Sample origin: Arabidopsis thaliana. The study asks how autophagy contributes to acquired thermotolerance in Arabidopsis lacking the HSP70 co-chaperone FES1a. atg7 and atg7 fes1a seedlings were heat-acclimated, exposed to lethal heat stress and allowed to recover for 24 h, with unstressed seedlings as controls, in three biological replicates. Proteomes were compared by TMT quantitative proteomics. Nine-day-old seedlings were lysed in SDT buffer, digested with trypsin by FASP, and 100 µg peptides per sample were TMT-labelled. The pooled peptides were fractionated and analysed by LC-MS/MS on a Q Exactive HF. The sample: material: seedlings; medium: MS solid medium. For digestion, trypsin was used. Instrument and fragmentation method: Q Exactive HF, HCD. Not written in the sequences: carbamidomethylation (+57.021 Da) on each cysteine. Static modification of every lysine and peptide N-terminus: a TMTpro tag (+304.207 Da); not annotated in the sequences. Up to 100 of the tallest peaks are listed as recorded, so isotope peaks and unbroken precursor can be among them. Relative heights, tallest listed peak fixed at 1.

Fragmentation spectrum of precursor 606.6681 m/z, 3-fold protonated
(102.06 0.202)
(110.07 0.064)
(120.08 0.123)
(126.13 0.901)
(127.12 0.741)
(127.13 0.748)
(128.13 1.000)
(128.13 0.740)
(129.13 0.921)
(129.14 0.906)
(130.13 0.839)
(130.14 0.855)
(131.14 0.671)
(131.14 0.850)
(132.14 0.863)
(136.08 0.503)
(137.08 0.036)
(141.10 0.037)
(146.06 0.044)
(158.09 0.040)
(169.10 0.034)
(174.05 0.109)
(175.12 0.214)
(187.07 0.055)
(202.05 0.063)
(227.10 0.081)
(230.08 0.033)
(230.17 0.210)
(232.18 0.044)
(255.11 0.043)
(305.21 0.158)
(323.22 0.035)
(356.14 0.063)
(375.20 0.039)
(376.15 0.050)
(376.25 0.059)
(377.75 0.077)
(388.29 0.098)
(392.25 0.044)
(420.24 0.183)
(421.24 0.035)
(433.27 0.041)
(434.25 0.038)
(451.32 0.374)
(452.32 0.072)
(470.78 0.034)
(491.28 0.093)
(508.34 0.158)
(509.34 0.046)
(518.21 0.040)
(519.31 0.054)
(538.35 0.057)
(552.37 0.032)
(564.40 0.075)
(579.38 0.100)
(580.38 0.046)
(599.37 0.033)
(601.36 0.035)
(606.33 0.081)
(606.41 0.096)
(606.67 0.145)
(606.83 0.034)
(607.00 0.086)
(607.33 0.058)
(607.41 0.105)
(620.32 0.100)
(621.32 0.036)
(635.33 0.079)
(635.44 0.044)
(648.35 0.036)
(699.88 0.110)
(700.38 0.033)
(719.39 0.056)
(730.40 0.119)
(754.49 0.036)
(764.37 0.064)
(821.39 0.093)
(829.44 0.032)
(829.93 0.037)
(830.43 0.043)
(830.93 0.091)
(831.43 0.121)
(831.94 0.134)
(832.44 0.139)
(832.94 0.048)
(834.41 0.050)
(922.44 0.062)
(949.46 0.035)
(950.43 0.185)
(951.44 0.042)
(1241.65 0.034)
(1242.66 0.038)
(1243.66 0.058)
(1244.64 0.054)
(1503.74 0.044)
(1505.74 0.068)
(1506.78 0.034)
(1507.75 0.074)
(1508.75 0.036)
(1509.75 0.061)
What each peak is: y1 +R = 175.12; y3 +KF = 754.49; y3 2+ = 377.75; y5 2+ +AD = 470.78; y9 2+ = 699.88; b1 +N(deam) = 420.24; b2 +V = 519.31; b3 +E = 648.35; y1-NH3 = 158.09; a1 = 392.25; p 3+ = 606.67; E immonium = 102.06; F immonium = 120.08; tag ion = 305.21; reporter ion = 126.13; reporter ion = 127.12; reporter ion = 127.13; reporter ion = 128.13; reporter ion = 128.13; reporter ion = 129.13; reporter ion = 129.14; reporter ion = 130.13; reporter ion = 130.14; reporter ion = 131.14; reporter ion = 131.14; reporter ion = 132.14; b1 isotope = 421.24; p 3+ isotope = 607.00; p 3+ 2nd isotope = 607.33; y9 2+ isotope = 700.38
Candidate: N(deam)VETEADKFR
Conf.: 0.99
Modifications: deamidation on N1 | Chemical formula: C67[13C]14H130N16[15N]4O26 | Calculated monoisotopic mass: 1816.9816 Da | Bonds covered: 6 of 9 | Species: Arabidopsis thaliana | Neutral mass: 1816.982 Da